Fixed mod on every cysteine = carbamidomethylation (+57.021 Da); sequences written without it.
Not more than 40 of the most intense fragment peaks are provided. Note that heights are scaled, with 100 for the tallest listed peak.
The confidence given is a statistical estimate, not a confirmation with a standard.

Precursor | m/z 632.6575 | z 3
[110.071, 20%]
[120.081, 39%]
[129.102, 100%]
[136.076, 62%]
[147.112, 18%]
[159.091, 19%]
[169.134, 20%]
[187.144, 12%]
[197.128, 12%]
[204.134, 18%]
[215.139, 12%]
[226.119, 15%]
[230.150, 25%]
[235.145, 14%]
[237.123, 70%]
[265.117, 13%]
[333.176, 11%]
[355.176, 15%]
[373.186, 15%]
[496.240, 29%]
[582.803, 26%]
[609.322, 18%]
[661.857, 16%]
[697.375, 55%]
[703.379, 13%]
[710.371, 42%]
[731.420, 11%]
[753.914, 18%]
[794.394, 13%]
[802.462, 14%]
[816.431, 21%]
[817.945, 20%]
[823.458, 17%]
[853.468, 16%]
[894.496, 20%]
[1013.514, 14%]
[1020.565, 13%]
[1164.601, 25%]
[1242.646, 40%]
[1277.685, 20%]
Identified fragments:
ion	m/z
y1	147.112
y5	731.420
y6	802.462
y10	1242.646
y13^2	816.431
b2	265.117
y1-H2O	129.102
a2	237.123
imm. F	120.081
imm. Y	136.076
imm. W	159.091
Suggested sequence: TYFNKPDIDAWELRK
P(correct): 0.85
Mods: none; Chemical formula: C88H130N22O25; Precursor mass error: -3.7 ppm; Explained intensity: 42%; Bonds covered: 5 of 14; Neutral mass: 1894.951 Da

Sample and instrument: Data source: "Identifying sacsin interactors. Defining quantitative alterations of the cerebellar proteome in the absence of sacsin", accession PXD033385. The study covers Homo sapiens and Mus musculus. Sample conditions: strain: C57BL/6; material: cerebellum; genotype: wild type; extract: whole tissue lysate (8 M urea); method: Orbitrap Exploris 480. Enzyme: trypsin. The method of fragmentation was HCD.